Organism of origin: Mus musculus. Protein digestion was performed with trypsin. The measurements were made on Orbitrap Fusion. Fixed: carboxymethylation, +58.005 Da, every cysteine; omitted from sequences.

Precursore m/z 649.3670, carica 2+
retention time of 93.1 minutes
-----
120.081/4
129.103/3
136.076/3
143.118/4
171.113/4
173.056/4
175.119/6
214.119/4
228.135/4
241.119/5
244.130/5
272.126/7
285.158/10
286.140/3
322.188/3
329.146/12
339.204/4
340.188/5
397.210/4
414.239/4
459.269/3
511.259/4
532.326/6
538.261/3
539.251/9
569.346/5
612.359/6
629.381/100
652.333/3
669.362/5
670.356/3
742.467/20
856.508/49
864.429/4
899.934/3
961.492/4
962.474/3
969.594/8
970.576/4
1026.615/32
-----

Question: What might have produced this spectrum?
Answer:
  DGVGLNLPPLFR | 0.99

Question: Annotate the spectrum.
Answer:
629.381  y5
856.508  y7
1026.615  y9
742.467  y6
329.146  b4
285.158  internal GLN
539.251  b6-NH3
969.594  y8
272.126  b3
175.119  y1
612.359  y5-NH3
532.326  y4
244.130  a3
669.362  b7
143.118  internal GL-CO
171.113  internal GL
228.135  internal LN
173.056  b2
120.081  imm. F
214.119  internal GVG
538.261  b6-H2O
652.333  b7-NH3
322.188  y2